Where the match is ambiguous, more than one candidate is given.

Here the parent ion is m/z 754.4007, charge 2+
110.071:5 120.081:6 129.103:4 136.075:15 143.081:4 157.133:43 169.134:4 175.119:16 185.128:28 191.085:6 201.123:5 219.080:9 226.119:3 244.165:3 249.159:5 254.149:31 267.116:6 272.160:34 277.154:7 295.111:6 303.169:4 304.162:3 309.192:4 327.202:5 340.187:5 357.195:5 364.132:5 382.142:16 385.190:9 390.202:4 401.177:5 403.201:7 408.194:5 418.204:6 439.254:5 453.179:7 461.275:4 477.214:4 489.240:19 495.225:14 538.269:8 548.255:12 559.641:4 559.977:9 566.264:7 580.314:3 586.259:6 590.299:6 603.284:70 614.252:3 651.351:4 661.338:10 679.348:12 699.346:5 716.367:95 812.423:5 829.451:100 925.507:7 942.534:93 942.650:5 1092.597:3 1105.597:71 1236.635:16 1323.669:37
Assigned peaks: y1 (175.12), y2 (304.16), y3 (418.20), y4 (489.24), y5 (603.28), y6 (716.37), y7 (829.45), y8 (942.53), y9 (1105.60), y10 (1236.64), y11 (1323.67), b2 (185.13), b3 (272.16), b4 (403.20), b5 (566.26), b6 (679.35), y3-NH3 (401.18), y5-NH3 (586.26), y6-NH3 (699.35), y7-NH3 (812.42), y8-NH3 (925.51), b3-H2O (254.15), b4-H2O (385.19), b5-H2O (548.26), b6-H2O (661.34), a2 (157.13), a3 (244.17), a5 (538.27), a6 (651.35), int SM-CO (191.09), int LS (201.12), int SM (219.08), int YL-CO (249.16), int MY-CO (267.12), int YL (277.15), int MY (295.11), int SMY-H2O (364.13), int SMY (382.14), int MYL (408.19), int LSMY (495.23), imm. Y (136.08)
Hits:
- ALSMYLLLNANER: 99%
Intensity explained: 89% | Backbone bonds with an ion: 11 of 12 | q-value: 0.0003 | Observed mass: 1506.787 Da | Residues whose order the peaks leave open: A1-L2

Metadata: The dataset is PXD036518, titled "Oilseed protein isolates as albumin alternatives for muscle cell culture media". The study tests bulk oilseed protein isolates from rapeseed, cottonseed and soybean as cheap replacements for recombinant albumin in serum-free media for bovine muscle stem cells. The isolates were characterized by shotgun proteomics to relate their protein composition to their function in culture. Protease: trypsin. MS/MS on Orbitrap Exploris 480, fragmentation by HCD.